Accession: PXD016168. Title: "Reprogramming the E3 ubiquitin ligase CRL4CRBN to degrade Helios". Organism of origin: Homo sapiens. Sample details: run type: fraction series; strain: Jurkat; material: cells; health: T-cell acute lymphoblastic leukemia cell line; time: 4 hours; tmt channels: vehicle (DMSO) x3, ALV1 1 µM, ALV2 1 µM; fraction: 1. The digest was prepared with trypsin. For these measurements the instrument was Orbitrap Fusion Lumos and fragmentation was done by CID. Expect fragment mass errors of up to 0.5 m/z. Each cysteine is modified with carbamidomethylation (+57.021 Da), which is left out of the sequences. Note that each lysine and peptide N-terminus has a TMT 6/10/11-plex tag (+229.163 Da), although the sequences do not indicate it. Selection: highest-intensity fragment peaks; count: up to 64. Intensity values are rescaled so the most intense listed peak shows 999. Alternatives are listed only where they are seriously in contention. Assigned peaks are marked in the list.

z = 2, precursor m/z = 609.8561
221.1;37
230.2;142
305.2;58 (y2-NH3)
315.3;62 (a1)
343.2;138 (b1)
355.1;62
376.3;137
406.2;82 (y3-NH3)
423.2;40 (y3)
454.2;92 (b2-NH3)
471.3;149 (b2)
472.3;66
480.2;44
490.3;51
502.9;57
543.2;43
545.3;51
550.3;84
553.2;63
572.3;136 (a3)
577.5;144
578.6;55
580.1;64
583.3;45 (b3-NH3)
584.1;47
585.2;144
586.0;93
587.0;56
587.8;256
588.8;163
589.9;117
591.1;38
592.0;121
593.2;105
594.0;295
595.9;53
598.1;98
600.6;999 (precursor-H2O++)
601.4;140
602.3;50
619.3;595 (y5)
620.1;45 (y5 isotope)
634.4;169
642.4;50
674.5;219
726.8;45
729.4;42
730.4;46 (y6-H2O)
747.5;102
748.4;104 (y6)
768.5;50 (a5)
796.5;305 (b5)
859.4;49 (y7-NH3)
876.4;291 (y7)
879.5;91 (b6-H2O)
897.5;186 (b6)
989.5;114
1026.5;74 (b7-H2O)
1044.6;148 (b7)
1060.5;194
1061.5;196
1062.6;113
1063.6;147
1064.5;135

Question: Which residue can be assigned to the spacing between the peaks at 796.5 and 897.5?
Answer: For a gap of 101.0, the match is threonine (T), with residue mass 101.0.

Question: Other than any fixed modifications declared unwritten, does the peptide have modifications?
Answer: No, nothing to report.

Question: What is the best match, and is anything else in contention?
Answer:
1. LQEPVTFR (prob. 0.99)

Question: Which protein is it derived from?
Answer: Zinc finger protein 8 (ZNF8, P17098), residues 21 to 28.

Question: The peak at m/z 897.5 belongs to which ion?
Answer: The peak at m/z 897.5 is assigned to b6, which represents the first 6 residues (LQEPVT), charge 1+.